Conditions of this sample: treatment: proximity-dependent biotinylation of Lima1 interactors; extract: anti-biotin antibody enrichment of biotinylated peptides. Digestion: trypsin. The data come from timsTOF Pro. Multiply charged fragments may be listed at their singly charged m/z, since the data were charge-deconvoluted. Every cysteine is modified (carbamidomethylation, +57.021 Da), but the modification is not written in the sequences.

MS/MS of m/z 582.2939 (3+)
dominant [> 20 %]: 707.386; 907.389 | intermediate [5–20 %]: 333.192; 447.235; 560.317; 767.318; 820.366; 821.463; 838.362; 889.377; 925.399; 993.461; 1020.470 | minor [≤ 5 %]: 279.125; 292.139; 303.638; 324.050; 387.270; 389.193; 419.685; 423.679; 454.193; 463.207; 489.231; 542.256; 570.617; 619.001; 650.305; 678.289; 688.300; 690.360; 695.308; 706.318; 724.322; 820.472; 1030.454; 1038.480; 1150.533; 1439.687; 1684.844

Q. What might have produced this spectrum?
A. ETPHATSNSIFINWK (confidence 99%)

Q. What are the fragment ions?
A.
* 707.386 = y5
* 907.389 = b9-H2O
* 560.317 = y4
* 925.399 = b9
* 447.235 = y3
* 838.362 = b8
* 820.366 = b8-H2O
* 333.192 = y2
* 1020.470 = b10-H2O
* 463.207 = b9²⁺
* 690.360 = y5-NH3
* 820.472 = y6
* 1038.480 = b10
* 724.322 = b7
* 419.685 = b8²⁺
* 454.193 = b9-H2O²⁺
* 706.318 = b7-H2O